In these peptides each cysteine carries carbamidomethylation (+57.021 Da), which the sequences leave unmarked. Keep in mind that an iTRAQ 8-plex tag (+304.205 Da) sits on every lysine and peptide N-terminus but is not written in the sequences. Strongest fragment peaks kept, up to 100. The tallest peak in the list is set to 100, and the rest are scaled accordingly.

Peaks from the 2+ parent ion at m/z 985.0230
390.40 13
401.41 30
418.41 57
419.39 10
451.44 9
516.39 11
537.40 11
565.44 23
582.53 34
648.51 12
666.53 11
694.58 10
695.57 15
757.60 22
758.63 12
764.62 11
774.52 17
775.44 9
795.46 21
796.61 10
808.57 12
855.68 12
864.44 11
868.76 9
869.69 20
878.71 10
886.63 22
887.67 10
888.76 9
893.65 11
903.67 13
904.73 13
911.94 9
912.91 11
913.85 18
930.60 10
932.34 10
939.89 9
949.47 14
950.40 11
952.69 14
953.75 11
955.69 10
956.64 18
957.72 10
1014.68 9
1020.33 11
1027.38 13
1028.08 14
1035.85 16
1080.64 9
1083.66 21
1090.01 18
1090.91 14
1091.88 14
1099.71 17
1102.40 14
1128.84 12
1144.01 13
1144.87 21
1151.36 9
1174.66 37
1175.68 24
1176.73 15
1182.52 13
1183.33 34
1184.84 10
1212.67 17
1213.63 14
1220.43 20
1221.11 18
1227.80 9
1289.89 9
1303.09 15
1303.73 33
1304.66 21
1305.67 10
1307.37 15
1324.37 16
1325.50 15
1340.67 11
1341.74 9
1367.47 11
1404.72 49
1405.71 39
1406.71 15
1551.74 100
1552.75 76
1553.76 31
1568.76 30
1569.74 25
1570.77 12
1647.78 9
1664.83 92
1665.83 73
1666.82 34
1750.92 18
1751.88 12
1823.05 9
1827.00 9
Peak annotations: 401.41: y3; 516.39: y4; 757.60: y6; 886.63: y7; 1014.68: y8; 1174.66: y9; 1303.73: y10; 1404.72: y11; 1551.74: y12; 418.41: b1; 565.44: b2; 666.53: b3; 795.46: b4; 955.69: b5; 1083.66: b6; 1212.67: b7; 1340.67: b8; 1568.76: b10; 648.51: b3-H2O; 390.40: a1; 537.40: a2; 419.39: b1 13C; 758.63: y6 13C; 796.61: b4 13C; 887.67: y7 13C; 1175.68: y9 13C; 1213.63: b7 13C; 1304.66: y10 13C; 1341.74: b8 13C; 1405.71: y11 13C; 1552.75: y12 13C; 1569.74: b10 13C
Possible peptides: {"LFTECQEQLDILR": "99%"}
Modified residues: only the fixed ones
Chemical formula: C79[13C]7H141N22[15N]O27S
Precursor mass error: +1.1 ppm
Explained intensity: 42%
Bonds covered: 10 of 12
Order not fixed by the main ion series: I11-R13

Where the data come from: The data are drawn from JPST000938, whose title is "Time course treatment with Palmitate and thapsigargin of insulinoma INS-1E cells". Taxonomy: Rattus rattus. Protease: trypsin. Run on LTQ Orbitrap Velos, fragmented with CID. Low-resolution MS/MS; allow 0.5 m/z on fragment masses.